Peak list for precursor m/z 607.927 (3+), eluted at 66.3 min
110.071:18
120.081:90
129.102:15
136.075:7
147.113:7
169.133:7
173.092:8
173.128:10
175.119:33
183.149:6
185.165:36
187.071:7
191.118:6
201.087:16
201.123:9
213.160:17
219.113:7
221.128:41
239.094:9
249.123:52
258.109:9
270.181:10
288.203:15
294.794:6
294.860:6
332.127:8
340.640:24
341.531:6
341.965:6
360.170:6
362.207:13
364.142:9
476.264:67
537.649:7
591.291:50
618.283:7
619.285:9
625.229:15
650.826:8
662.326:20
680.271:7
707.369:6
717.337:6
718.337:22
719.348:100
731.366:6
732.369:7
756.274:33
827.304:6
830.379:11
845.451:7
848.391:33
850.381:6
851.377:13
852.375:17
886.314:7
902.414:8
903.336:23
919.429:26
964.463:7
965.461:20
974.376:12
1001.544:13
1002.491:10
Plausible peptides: {"GSNHNDMFAEGADGMLR": "99%"}
Molecular formula: C73H112N24O27S2
Theoretical neutral mass: 1820.7570 Da
Backbone bonds with an ion: 10 of 16
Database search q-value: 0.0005
Order taken from the database: G1-D6, G14-M15
Peak identities: immonium H 110.07, immonium F 120.08, int. AE-CO 173.09, y1 175.12, int. EG 187.07, int. FA-CO 191.12, int. AE 201.09, int. FA 219.11, int. AEG 258.11, y2 288.20, y4 476.26, y5 591.29, b6 625.23, y6 662.33, y7 719.35, b7 756.27, y8-H2O 830.38, y8 848.39, b8-NH3 886.31, b8 903.34, y9 919.43, b9 974.38

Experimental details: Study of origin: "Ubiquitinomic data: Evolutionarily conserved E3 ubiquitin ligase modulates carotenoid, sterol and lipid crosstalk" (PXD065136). The analysed material came from Phaffia rhodozyma. The sample: strain: CBS 6938; material: cells; time: 12 h culture; extract: K-ε-GG ubiquitin remnant peptide enrichment. Enzyme: trypsin. Instrument used: Q Exactive HF-X. Fragmentation used: HCD.